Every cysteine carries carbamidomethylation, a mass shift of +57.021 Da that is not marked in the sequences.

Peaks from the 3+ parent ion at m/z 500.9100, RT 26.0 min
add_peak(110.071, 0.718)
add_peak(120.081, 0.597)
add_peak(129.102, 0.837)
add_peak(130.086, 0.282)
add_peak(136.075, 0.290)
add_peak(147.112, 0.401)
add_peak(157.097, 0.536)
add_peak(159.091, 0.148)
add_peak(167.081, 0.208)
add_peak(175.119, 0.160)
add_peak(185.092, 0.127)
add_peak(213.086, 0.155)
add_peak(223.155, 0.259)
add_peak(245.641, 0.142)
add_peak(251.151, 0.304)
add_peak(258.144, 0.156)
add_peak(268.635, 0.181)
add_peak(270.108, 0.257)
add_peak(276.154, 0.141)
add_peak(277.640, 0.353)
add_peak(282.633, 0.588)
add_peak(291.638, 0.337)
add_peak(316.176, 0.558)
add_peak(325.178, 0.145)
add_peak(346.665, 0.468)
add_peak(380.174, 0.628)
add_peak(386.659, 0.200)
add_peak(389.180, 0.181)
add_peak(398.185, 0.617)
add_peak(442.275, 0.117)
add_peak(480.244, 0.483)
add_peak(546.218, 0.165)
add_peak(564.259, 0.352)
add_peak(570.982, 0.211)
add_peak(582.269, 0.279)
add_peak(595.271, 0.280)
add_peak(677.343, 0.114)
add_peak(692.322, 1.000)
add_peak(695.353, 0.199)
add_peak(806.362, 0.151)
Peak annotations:
147.11 → y1 +K
276.15 → y2 +E
480.24 → y4 +GF
595.27 → y5 +D
692.32 → y6 +P
346.67 → y6^2
806.36 → y7 +N
251.15 → b2 +HI
398.19 → b3 +M[Oxidation]
582.27 → b5 +PS
291.64 → b5^2
695.35 → b6 +L
129.10 → y1-H2O
130.09 → y1-NH3
258.14 → y2-H2O
380.17 → b3-H2O
564.26 → b5-H2O
282.63 → b5-H2O^2
677.34 → b6-H2O
223.16 → a2
157.10 → int(PS-CO)
167.08 → int(PS-H2O)
185.09 → int(PS)
213.09 → int(PD)
270.11 → int(PDG)
546.22 → int(PDGFE)
110.07 → imm H
120.08 → imm F
Peptide candidates:
  HIM[Oxidation]PSLNPDGFEK: 0.99
Theoretical neutral mass: 1499.7079 Da | Error: +0.2 ppm | Explained intensity: 80% | Neutral mass: 1499.708 Da

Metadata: Source organism: Homo sapiens. Conditions of this sample: material: urine; clinical group: healthy; extract: protein fraction (ultrafiltration retentate, digested); fraction: fraction 7-9; method: LC-MS/MS, Q Exactive. Fragmented by HCD.